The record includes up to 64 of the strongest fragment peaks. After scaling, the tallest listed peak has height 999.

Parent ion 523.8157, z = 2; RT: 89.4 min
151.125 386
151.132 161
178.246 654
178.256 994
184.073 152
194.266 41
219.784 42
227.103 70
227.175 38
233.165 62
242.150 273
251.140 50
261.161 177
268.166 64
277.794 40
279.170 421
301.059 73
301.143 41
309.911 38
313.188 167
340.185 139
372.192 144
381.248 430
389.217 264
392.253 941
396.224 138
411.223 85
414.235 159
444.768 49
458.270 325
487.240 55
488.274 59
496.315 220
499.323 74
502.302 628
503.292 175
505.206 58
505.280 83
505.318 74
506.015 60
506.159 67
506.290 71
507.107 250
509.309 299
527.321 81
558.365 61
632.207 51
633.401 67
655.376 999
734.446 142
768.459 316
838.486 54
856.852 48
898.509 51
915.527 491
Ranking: {"ALQTIQLFL": "99%"}
Error: -0.3 ppm
Share of listed intensity explained: 50%
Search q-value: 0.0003
Protein: Dystonin (DST, Q03001)
Residues: 1491-1499
Species: Homo sapiens
Marked peaks: y(2)-H2O (261.161), y(2) (279.170), b(3) (313.188), int(QLF) (389.217), y(3) (392.253), b(4)-H2O (396.224), b(4) (414.235), a(5) (499.323), y(4)-H2O (502.302), y(4)-NH3 (503.292), b(5)-H2O (509.309), b(5) (527.321), y(5) (633.401), b(6) (655.376), y(6) (734.446), b(7) (768.459), b(8)-NH3 (898.509), b(8) (915.527)

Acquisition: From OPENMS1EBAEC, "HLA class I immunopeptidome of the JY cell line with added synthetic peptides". This sample is of Homo sapiens origin. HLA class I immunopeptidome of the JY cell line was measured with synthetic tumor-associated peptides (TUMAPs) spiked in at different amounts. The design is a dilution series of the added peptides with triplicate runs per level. No protease was used to prepare these peptides. Ion dissociation was performed by CID.